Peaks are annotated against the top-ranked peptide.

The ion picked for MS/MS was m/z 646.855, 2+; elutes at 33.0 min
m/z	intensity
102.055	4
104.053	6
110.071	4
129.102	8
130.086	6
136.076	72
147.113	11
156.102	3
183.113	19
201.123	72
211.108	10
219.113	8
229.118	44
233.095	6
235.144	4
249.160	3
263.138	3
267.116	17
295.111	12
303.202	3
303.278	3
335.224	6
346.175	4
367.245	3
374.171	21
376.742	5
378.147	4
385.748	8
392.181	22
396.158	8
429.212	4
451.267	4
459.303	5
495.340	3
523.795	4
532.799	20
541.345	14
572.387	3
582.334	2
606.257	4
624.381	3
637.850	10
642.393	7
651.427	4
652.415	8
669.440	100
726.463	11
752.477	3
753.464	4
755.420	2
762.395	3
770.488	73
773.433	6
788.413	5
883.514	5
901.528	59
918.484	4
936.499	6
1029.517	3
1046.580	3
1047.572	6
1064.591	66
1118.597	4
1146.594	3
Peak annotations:
  102.055 a1
  104.053 immonium M
  129.102 y1-H2O
  130.086 y1-NH3
  136.076 immonium Y
  147.113 y1
  201.123 a2
  211.108 b2-H2O
  229.118 b2
  233.095 int(MT)
  235.144 int(VY-CO)
  263.138 int(VY)
  267.116 int(YM-CO)
  295.111 int(YM)
  303.202 y3
  335.224 y6 2+
  367.245 int(PLR)
  374.171 b3-H2O
  376.742 y7-H2O 2+
  378.147 int(YMT-H2O)
  385.748 y7 2+
  392.181 b3
  396.158 int(YMT)
  451.267 y8 2+
  459.303 y4
  523.795 y9-H2O 2+
  532.799 y9 2+
  572.387 y5
  582.334 y10 2+
  606.257 b5-H2O
  637.850 p-H2O 2+
  652.415 y6-NH3
  669.440 y6
  752.477 y7-H2O
  753.464 y7-NH3
  770.488 y7
  883.514 y8-H2O
  901.528 y8
  1029.517 b9-H2O
  1046.580 y9-H2O
  1047.572 y9-NH3
  1064.591 y9
  1118.597 a10
  1146.594 b10
Call: EVYMTPLRGVK, 99%
Chemical formula: C58H97N15O16S | Calculated monoisotopic mass: 1291.6958 Da | Matched intensity: 87% | Organism: Homo sapiens | Neutral mass: 1291.695 Da

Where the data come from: The sample was prepared from Homo sapiens. Sample details: strain: HEK293; material: cells; extract: total proteome; method: SILAC labelling; fraction: 03. Cleavage enzyme: trypsin. Spectra were acquired by HCD fragmentation.